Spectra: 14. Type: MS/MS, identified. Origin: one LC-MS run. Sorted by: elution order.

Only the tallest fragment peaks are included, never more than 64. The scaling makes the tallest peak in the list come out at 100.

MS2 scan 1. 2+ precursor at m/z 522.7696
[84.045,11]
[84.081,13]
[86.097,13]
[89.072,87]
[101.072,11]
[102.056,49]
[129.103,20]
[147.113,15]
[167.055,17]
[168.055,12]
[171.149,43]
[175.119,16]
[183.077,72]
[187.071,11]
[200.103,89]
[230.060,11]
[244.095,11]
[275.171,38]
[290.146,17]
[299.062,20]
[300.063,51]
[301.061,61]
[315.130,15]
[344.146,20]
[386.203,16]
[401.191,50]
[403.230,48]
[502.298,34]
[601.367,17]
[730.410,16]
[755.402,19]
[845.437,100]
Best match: AQDEVVQAGK
Est. probability: 0.99
Also possible: -
Modifications: none | Theoretical neutral mass: 1043.5247 Da | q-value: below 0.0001 | Protein match: C4-dicarboxylate transport sensor protein DctB (dctB, Q9HU20) | Position in protein: 366-375
Peaks accounted for: 147.113 y1 | 275.171 y3 | 403.230 y4 | 502.298 y5 | 601.367 y6 | 730.410 y7 | 845.437 y8 | 200.103 b2 | 315.130 b3 | 129.103 y1-H2O | 386.203 y4-NH3 | 183.077 b2-NH3 | 244.095 internal QD | 344.146 internal DEV | 84.045 immonium E-H2O | 84.081 immonium K-NH3 | 101.072 immonium Q | 102.056 immonium E

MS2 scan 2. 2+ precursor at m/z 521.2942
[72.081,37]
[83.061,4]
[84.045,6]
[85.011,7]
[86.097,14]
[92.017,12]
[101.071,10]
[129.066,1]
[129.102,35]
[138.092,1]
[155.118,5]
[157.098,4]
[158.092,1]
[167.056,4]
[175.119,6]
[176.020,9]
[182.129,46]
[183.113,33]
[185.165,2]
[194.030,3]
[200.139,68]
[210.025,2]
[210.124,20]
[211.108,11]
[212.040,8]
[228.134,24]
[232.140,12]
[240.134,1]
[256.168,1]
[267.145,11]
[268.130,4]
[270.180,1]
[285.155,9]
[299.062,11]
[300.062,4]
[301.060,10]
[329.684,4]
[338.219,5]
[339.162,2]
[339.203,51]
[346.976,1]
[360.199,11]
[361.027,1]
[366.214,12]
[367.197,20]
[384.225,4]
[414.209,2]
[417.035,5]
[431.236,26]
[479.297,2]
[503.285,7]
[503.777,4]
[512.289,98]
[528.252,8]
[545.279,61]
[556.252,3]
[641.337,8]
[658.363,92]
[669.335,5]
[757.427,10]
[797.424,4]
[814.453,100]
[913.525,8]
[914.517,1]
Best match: QVGVLNAQGR
Est. probability: 0.99
Also possible: -
Modifications: none | Theoretical neutral mass: 1040.5727 Da | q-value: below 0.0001 | Protein match: chitinase (chiC, Q9I1H5) | Position in protein: 90-99
Peaks accounted for: 175.119 y1 | 232.140 y2 | 360.199 y3 | 431.236 y4 | 545.279 y5 | 658.363 y6 | 329.684 y6++ | 757.427 y7 | 814.453 y8 | 913.525 y9 | 228.134 b2 | 285.155 b3 | 384.225 b4 | 158.092 y1-NH3 | 414.209 y4-NH3 | 528.252 y5-NH3 | 641.337 y6-NH3 | 797.424 y8-NH3 | 210.124 b2-H2O | 211.108 b2-NH3 | 267.145 b3-H2O | 268.130 b3-NH3 | 366.214 b4-H2O | 367.197 b4-NH3 | 479.297 b5-H2O | 101.071 a1 | 200.139 a2 | 512.289 precursor-H2O++ | 129.102 internal VG-CO | 157.098 internal VG | 256.168 internal VGV | 270.180 internal GVL | 72.081 immonium V | 84.045 immonium Q-NH3 | 86.097 immonium L/I

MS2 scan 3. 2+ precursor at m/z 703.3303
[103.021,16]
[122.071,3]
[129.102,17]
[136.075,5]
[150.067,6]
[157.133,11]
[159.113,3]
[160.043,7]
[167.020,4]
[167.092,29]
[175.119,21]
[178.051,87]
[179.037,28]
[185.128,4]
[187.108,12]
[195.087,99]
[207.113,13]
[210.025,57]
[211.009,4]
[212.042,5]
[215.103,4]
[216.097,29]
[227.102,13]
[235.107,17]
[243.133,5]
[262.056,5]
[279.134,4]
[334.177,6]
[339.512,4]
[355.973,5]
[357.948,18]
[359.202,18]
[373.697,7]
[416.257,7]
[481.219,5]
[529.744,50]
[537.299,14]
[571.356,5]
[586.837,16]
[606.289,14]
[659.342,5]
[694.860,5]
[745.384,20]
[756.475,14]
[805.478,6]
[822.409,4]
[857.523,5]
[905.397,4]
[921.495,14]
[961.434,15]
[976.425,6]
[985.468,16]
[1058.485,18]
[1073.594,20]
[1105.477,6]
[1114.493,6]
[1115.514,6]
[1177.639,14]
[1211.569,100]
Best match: GHPEYYQDVAAR
Est. probability: 0.99
Also possible: -
Modifications: none | Theoretical neutral mass: 1404.6422 Da | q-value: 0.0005 | Protein match: Cysteine synthase B (PA0399, Q9I6A1) | Position in protein: 124-135
Peaks accounted for: 175.119 y1 | 416.257 y4 | 659.342 y6 | 822.409 y7 | 985.468 y8 | 1211.569 y10 | 606.289 y10++ | 195.087 b2 | 167.092 a2 | 136.075 immonium Y
Probable second peptide in the scan: AYVSETGKIVPSR, 2+, precursor 703.89. Ions: 235.107 b2 | 334.177 b3 | 359.202 y3 | 571.356 y5 | 756.475 y7 | 857.523 y8 | 1073.594 y10

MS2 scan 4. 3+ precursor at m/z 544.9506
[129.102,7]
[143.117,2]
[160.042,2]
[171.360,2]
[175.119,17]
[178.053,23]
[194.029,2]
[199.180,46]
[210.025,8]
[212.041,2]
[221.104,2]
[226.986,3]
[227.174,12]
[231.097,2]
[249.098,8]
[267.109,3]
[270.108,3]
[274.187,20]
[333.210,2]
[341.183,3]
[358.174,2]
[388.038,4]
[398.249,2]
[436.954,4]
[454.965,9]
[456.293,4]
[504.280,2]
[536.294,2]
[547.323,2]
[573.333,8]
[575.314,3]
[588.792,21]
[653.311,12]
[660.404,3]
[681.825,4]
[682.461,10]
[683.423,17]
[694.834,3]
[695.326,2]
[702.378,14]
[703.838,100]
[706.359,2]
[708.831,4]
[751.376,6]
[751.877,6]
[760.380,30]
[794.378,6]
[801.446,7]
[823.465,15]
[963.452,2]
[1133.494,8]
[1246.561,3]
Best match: ILTEGREQMATEVR
Est. probability: 0.99
Also possible: -
Modifications: none | Theoretical neutral mass: 1631.8301 Da | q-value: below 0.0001 | Protein match: Protein HflK (hflK, Q9HUM2) | Position in protein: 199-212
Peaks accounted for: 175.119 y1 | 274.187 y2 | 504.280 y4 | 575.314 y5 | 706.359 y6 | 963.452 y8 | 588.792 y10++ | 653.311 y11++ | 703.838 y12++ | 760.380 y13++ | 227.174 b2 | 694.834 y12-H2O++ | 695.326 y12-NH3++ | 751.376 y13-H2O++ | 199.180 a2 | 231.097 internal TE | 751.877 y13-H2O++ iso1

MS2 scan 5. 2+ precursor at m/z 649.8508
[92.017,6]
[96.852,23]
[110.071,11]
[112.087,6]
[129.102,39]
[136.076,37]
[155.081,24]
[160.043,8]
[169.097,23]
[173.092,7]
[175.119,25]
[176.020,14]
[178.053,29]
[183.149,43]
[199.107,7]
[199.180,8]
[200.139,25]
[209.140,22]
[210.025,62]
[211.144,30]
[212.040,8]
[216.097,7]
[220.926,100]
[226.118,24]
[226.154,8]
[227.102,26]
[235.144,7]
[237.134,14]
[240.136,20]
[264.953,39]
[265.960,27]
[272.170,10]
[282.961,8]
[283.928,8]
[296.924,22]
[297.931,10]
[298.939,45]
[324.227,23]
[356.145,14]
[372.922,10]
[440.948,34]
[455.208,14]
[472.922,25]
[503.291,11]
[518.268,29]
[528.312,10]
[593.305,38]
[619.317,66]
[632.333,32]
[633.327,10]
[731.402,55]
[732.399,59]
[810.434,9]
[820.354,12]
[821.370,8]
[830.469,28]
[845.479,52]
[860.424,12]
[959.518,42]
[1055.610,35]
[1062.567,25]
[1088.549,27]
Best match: LPEEVVEVQTR
Est. probability: 0.99
Also possible: -
Modifications: none | Theoretical neutral mass: 1297.6878 Da | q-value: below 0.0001 | Protein match: Selenocysteine-specific elongation factor (selB, Q9HV02) | Position in protein: 412-422
Peaks accounted for: 175.119 y1 | 503.291 y4 | 632.333 y5 | 731.402 y6 | 830.469 y7 | 959.518 y8 | 1088.549 y9 | 593.305 y10++ | 211.144 b2 | 183.149 a2 | 356.145 internal PEE | 455.208 internal PEEV | 112.087 immonium R-NH3
Probable second peptide in the scan: ATAPILITGASQR, 2+, precursor 649.88. Ions: 173.092 b2 | 518.268 y5 | 619.317 y6 | 732.399 y7 | 845.479 y8 | 1055.610 y10

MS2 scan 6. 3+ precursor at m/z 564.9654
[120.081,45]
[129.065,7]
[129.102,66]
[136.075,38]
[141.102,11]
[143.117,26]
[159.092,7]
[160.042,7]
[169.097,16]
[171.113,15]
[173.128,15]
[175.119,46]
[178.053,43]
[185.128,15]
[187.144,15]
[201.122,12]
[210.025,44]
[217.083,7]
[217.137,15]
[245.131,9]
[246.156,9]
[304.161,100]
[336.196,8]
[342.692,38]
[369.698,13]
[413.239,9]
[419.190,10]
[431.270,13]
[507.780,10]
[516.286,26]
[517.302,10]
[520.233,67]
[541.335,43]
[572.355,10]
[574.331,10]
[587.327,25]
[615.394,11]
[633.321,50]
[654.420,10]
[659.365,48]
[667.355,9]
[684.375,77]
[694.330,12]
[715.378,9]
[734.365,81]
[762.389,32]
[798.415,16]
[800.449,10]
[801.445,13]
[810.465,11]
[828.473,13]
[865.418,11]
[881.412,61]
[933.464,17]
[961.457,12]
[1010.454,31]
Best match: KIDAILSSMTITDER
Est. probability: 0.99
Also possible: -
Modifications: none | Theoretical neutral mass: 1691.8764 Da | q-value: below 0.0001 | Protein match: L-arginine-binding protein (aotJ, G3XD47) | Position in protein: 83-97
Peaks accounted for: 175.119 y1 | 304.161 y2 | 419.190 y3 | 520.233 y4 | 633.321 y5 | 734.365 y6 | 865.418 y7 | 541.335 b5 | 654.420 b6 | 828.473 b8 | 587.327 b11++ | 810.465 b8-H2O | 413.239 internal IDAI

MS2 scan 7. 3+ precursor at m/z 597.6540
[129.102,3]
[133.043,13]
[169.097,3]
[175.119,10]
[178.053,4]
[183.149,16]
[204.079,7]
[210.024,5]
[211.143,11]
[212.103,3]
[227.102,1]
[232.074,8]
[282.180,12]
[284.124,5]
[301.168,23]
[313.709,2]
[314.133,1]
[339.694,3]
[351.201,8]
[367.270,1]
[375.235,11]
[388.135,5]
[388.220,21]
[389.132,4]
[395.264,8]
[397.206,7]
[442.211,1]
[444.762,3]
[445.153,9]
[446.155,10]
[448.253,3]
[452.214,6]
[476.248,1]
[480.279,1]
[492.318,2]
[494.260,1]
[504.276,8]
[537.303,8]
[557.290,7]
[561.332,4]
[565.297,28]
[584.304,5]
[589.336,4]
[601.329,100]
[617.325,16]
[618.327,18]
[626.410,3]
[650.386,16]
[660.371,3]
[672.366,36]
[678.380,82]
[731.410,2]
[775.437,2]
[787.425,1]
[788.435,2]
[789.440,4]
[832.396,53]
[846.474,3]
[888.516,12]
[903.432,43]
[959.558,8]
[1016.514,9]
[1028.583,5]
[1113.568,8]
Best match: LPDAPALPLAC(+57.02)APESIR
Est. probability: 0.98
Also possible: -
Modifications: carbamidomethylation on C11 | Theoretical neutral mass: 1789.9397 Da | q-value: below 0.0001 | Protein match: Pyochelin synthetase PchE (pchE, G3XCV2) | Position in protein: 298-314
Peaks accounted for: 175.119 y1 | 375.235 y3 | 504.276 y4 | 601.329 y5 | 301.168 y5++ | 672.366 y6 | 832.396 y7 | 903.432 y8 | 1016.514 y9 | 1113.568 y10 | 557.290 y10++ | 211.143 b2 | 397.206 b4 | 494.260 b5 | 565.297 b6 | 678.380 b7 | 775.437 b8 | 888.516 b9 | 959.558 b10 | 584.304 y5-NH3 | 476.248 b5-H2O | 660.371 b7-H2O | 183.149 a2 | 537.303 a6 | 650.386 a7 | 169.097 internal AP | 204.079 internal AC(+57.02)-CO | 227.102 internal PE | 232.074 internal AC(+57.02) | 282.180 internal PAL | 284.124 internal PDA | 314.133 internal PES | 395.264 internal ALPL | 442.211 internal PLAC(+57.02) | 452.214 internal PDAPA | 492.318 internal PALPL | 133.043 immonium C(cam)

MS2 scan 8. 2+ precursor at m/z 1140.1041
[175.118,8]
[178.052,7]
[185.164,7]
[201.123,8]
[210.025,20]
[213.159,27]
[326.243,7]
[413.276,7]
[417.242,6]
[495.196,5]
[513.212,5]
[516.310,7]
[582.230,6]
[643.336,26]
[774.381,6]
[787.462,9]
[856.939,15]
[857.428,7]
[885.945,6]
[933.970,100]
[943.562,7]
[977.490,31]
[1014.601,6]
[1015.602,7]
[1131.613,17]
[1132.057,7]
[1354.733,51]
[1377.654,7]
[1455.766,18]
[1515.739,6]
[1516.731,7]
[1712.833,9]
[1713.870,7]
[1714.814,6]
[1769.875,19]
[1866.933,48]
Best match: IVLSPGPC(+57.02)TPNEAGVSLAVIER
Est. probability: 0.99
Also possible: -
Modifications: carbamidomethylation on C8 | Theoretical neutral mass: 2278.1991 Da | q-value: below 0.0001 | Protein match: Anthranilate synthase component 2 (trpG, P20576) | Position in protein: 47-68
Peaks accounted for: 175.118 y1 | 417.242 y3 | 516.310 y4 | 787.462 y7 | 943.562 y9 | 1014.601 y10 | 1354.733 y13 | 1455.766 y14 | 1712.833 y16 | 856.939 y16++ | 1769.875 y17 | 1866.933 y18 | 933.970 y18++ | 977.490 y19++ | 213.159 b2 | 326.243 b3 | 413.276 b4 | 185.164 a2 | 1131.613 precursor-NH3++ | 201.123 internal LS | 513.212 internal PGPC(+57.02)T

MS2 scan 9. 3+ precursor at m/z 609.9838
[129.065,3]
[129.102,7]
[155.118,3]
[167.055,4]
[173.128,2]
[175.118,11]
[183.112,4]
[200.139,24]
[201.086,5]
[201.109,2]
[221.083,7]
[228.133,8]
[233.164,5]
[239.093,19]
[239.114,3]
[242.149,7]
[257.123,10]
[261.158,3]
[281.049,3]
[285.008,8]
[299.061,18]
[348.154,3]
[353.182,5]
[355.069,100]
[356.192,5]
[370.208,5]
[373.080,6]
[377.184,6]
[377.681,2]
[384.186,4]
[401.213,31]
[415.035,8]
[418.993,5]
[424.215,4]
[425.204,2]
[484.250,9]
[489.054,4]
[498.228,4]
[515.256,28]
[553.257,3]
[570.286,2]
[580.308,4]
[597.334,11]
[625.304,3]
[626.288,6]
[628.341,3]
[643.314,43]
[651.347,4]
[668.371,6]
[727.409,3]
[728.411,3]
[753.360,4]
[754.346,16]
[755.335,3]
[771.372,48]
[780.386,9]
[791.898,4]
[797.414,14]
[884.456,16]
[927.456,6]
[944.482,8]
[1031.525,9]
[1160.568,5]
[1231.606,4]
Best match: NIQQLAEFLQQNPER
Est. probability: 0.99
Also possible: -
Modifications: none | Theoretical neutral mass: 1826.9275 Da | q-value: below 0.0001 | Protein match: Lipotoxon F, LptF (lptF, Q9HXU8) | Position in protein: 160-174
Peaks accounted for: 175.118 y1 | 401.213 y3 | 201.109 y3++ | 515.256 y4 | 643.314 y5 | 771.372 y6 | 884.456 y7 | 1031.525 y8 | 1160.568 y9 | 1231.606 y10 | 228.133 b2 | 356.192 b3 | 484.250 b4 | 597.334 b5 | 668.371 b6 | 797.414 b7 | 944.482 b8 | 384.186 y3-NH3 | 498.228 y4-NH3 | 625.304 y5-H2O | 626.288 y5-NH3 | 753.360 y6-H2O | 754.346 y6-NH3 | 377.184 y6-H2O++ | 377.681 y6-NH3++ | 791.898 y13-H2O++ | 580.308 b5-NH3 | 651.347 b6-NH3 | 780.386 b7-NH3 | 927.456 b8-NH3 | 200.139 a2 | 201.086 internal AE | 233.164 internal FL-CO | 242.149 internal IQ | 257.123 internal QQ | 261.158 internal FL | 348.154 internal AEF | 370.208 internal IQQ

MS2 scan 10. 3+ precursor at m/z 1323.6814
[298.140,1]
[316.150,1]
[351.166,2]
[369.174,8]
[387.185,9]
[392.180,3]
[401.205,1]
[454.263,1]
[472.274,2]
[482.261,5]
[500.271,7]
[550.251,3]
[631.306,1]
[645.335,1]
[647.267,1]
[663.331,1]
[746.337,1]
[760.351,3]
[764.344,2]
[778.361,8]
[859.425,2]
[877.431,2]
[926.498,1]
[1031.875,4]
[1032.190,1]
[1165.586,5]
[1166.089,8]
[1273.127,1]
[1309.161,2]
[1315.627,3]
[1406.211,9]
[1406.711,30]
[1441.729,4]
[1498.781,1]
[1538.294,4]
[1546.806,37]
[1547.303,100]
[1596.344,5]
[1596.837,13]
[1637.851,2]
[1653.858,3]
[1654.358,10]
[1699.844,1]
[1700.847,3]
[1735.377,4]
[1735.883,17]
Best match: EVSAIYDVPLAPVAVDAVAAQHDETRPVELAAPAAC(+57.02)PR
Est. probability: 0.90
Also possible: -
Modifications: carbamidomethylation on C36 | Theoretical neutral mass: 3968.0102 Da | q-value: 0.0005 | Protein match: Phenylalanine--tRNA ligase beta subunit (pheT, Q9I0A4) | Position in protein: 177-214
Peaks accounted for: 926.498 y9 | 1637.851 y15 | 1165.586 y22++ | 1406.211 y27++ | 1441.729 y28++ | 1546.806 y30++ | 1596.344 y31++ | 1653.858 y32++ | 1735.377 y33++ | 316.150 b3 | 387.185 b4 | 500.271 b5 | 663.331 b6 | 778.361 b7 | 877.431 b8 | 1538.294 y30-NH3++ | 298.140 b3-H2O | 369.174 b4-H2O | 482.261 b5-H2O | 760.351 b7-H2O | 859.425 b8-H2O | 1273.127 b25-NH3++ | 472.274 a5 | 392.180 internal IYD | 1166.089 y22++ iso1 | 1406.711 y27++ iso1 | 1547.303 y30++ iso1 | 1596.837 y31++ iso1 | 1654.358 y32++ iso1

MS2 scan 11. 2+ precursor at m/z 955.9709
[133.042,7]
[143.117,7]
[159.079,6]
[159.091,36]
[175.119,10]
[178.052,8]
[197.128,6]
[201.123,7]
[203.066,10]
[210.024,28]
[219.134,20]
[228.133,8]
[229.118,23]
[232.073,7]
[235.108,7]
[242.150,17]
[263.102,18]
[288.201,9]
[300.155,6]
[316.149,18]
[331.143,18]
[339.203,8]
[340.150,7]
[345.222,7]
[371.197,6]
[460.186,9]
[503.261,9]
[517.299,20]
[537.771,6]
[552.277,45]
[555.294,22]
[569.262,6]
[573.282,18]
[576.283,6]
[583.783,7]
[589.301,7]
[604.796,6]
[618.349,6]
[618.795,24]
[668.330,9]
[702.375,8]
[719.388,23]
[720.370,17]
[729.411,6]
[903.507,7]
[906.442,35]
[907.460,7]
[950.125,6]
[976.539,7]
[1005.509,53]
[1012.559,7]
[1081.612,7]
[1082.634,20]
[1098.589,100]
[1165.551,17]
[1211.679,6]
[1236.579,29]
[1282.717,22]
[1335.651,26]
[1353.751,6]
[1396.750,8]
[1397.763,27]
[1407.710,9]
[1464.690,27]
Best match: LTAHEPAWVC(+57.02)AVELDSL
Est. probability: 0.99
Also possible: -
Modifications: carbamidomethylation on C10 | Theoretical neutral mass: 1909.9244 Da | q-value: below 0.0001 | Protein match: HutD family protein (PA5104, Q9HU79) | Position in protein: 180-196
Peaks accounted for: 219.134 y2 | 576.283 y5 | 552.277 b5 | 720.370 b7 | 906.442 b8 | 1005.509 b9 | 503.261 b9++ | 1165.551 b10 | 1236.579 b11 | 618.795 b11++ | 1335.651 b12 | 668.330 b12++ | 1464.690 b13 | 201.123 y2-H2O | 316.149 y3-H2O | 197.128 b2-H2O | 300.155 internal AVE | 331.143 internal VC(+57.02)A | 460.186 internal C(+57.02)AVE | 133.042 immonium C(cam) | 159.091 immonium W

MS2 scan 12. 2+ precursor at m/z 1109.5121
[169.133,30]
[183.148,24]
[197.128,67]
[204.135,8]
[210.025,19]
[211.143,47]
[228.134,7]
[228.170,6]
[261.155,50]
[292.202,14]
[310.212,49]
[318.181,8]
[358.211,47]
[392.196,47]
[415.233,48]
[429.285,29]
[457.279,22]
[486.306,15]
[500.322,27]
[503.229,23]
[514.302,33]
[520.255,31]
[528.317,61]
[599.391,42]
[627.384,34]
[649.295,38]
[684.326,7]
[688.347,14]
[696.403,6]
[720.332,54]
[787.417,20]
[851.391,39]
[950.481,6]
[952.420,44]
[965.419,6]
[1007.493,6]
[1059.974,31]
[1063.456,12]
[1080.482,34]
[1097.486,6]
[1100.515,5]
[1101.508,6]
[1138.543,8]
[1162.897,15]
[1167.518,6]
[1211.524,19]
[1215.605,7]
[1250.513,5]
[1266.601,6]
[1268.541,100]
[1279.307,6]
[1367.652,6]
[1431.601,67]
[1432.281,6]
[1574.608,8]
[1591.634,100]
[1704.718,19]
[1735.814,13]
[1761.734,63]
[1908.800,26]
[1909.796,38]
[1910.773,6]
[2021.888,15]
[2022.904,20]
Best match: VPLFGIC(+57.02)YGMQTMAEQMGGK
Est. probability: 0.99
Also possible: -
Modifications: carbamidomethylation on C7 | Theoretical neutral mass: 2217.0091 Da | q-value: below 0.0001 | Protein match: GMP synthase [glutamine-hydrolyzing] (guaA, Q9HXM6) | Position in protein: 80-99
Peaks accounted for: 204.135 y2 | 261.155 y3 | 392.196 y4 | 520.255 y5 | 649.295 y6 | 720.332 y7 | 952.420 y9 | 1080.482 y10 | 1211.524 y11 | 1268.541 y12 | 1431.601 y13 | 1591.634 y14 | 1704.718 y15 | 1761.734 y16 | 1908.800 y17 | 2021.888 y18 | 1059.974 y19++ | 197.128 b2 | 310.212 b3 | 457.279 b4 | 514.302 b5 | 627.384 b6 | 787.417 b7 | 950.481 b8 | 1007.493 b9 | 1138.543 b10 | 1266.601 b11 | 1367.652 b12 | 503.229 y5-NH3 | 1063.456 y10-NH3 | 1574.608 y14-NH3 | 292.202 b3-H2O | 169.133 a2 | 429.285 a4 | 486.306 a5 | 599.391 a6 | 1100.515 precursor-H2O++ | 183.148 internal PL-CO | 211.143 internal PL | 318.181 internal LFG | 358.211 internal PLF | 415.233 internal PLFG | 528.317 internal PLFGI | 688.347 internal PLFGIC(+57.02) | 1909.796 y17 iso1 | 2022.904 y18 iso1

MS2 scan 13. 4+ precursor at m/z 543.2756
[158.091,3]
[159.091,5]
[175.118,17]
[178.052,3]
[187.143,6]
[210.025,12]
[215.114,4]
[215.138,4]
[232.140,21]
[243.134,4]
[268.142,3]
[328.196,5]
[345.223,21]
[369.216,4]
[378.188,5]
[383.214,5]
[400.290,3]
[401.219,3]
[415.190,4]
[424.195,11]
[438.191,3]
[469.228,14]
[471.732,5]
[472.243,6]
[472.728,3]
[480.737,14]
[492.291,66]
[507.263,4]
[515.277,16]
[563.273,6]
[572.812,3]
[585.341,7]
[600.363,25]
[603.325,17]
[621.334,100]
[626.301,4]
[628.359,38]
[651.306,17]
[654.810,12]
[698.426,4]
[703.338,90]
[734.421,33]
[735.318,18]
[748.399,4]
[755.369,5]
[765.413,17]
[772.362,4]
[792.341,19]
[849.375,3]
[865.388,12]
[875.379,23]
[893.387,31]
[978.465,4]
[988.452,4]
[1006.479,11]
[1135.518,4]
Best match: RIMNIHPGVTREDSPYER
Est. probability: 0.90
Also possible: -
Modifications: none | Theoretical neutral mass: 2169.0749 Da | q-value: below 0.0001 | Protein match: phosphoribosylglycinamide formyltransferase 1 (pvdF, Q9I184) | Position in protein: 165-182
Peaks accounted for: 175.118 y1 | 651.306 y5 | 626.301 y10++ | 654.810 y11++ | 703.338 y12++ | 469.228 y12+++ | 515.277 b4 | 628.359 b5 | 765.413 b6 | 383.214 b6++ | 507.263 b13+++ | 158.091 y1-NH3 | 1135.518 y9-NH3 | 748.399 b6-NH3 | 600.363 a5
Probable second peptide in the scan: GRYWGDGTLEFLGR, 3+, precursor 542.94. Ions: 232.140 y2 | 345.223 y3 | 492.291 y4 | 563.273 b4 | 621.334 y5 | 734.421 y6 | 735.318 b6 | 792.341 b7 | 893.387 b8 | 1006.479 b9

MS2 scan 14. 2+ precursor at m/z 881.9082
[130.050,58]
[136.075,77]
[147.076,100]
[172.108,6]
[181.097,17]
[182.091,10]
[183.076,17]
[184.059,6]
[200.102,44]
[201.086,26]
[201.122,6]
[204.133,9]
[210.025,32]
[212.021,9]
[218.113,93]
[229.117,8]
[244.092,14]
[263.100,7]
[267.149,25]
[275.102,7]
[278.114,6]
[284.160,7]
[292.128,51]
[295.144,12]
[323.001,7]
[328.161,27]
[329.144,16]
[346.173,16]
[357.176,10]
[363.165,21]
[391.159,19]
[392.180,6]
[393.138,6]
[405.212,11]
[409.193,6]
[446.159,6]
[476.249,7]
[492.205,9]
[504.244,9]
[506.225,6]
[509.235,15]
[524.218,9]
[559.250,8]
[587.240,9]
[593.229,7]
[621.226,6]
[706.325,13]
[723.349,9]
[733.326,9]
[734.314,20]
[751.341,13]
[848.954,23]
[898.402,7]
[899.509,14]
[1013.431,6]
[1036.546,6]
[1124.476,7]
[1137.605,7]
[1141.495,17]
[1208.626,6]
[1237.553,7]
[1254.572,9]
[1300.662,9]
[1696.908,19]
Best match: FFNDGGIFDQIYQAQ
Est. probability: 0.99
Also possible: -
Modifications: none | Theoretical neutral mass: 1761.7999 Da | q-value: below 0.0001 | Protein match: Sulfate-binding protein (sbp, Q9I6K7) | Position in protein: 318-332
Peaks accounted for: 147.076 y1 | 218.113 y2 | 346.173 y3 | 509.235 y4 | 295.144 b2 | 409.193 b3 | 524.218 b4 | 751.341 b7 | 898.402 b8 | 1013.431 b9 | 1141.495 b10 | 1254.572 b11 | 130.050 y1-NH3 | 200.102 y2-H2O | 201.086 y2-NH3 | 328.161 y3-H2O | 329.144 y3-NH3 | 492.205 y4-NH3 | 621.226 b6-NH3 | 733.326 b7-H2O | 734.314 b7-NH3 | 1124.476 b10-NH3 | 1237.553 b11-NH3 | 267.149 a2 | 723.349 a7 | 244.092 internal DQ | 263.100 internal FD | 292.128 internal YQ | 357.176 internal DQI | 363.165 internal YQA | 391.159 internal FDQ | 405.212 internal QIY | 476.249 internal IYQA | 504.244 internal IFDQ | 136.075 immonium Y

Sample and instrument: The sample was prepared from Pseudomonas aeruginosa PAO1. The study asks how Pseudomonas aeruginosa changes its proteome when it senses siderophores made by other microbes (xenosiderophores). PAO1 was grown under iron starvation with or without different xenosiderophores, and cell lysates were analysed by shotgun proteomics in biological triplicates. Sample conditions: strain: PAO1; material: cell lysate; medium: iron-starvation medium. The protease used was trypsin. MS instrument: Q Exactive.